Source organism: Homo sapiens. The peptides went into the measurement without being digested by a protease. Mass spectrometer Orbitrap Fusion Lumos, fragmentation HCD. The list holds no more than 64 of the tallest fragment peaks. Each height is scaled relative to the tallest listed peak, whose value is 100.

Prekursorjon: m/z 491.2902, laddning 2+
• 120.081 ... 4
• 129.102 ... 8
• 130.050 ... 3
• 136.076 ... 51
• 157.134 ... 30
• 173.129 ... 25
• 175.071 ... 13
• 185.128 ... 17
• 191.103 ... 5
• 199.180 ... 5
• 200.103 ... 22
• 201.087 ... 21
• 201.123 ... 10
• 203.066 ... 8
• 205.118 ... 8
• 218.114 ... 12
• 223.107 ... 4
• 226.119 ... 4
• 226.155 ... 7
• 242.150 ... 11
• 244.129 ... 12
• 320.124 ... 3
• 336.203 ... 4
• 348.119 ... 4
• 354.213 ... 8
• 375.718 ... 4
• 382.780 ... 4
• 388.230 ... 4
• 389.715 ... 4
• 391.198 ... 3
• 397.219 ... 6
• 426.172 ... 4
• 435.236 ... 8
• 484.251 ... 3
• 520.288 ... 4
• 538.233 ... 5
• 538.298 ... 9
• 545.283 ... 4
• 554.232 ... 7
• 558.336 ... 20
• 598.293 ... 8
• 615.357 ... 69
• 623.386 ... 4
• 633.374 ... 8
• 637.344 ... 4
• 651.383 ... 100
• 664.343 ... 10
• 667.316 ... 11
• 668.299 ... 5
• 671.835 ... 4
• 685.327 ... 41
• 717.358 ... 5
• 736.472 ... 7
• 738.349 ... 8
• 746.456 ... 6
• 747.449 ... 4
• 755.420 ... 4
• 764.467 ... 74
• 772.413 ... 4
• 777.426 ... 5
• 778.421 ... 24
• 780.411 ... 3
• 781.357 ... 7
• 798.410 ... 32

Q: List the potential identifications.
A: KPQPSILQA (almost certain)

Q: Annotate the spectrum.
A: {"200.103": "y2-H2O", "201.087": "y2-NH3", "218.114": "y2", "226.155": "b2", "336.203": "b3-H2O", "354.213": "b3", "520.288": "b5-H2O", "538.298": "b5", "623.386": "a6", "633.374": "b6-H2O", "651.383": "b6", "736.472": "a7", "746.456": "b7-H2O", "764.467": "b7"}
Probably co-isolated: DSYGGLRNV, 2+, precursor 490.74. Ions: b2 203.066, y3 388.230, y5 558.336, y6 615.357, y7 778.421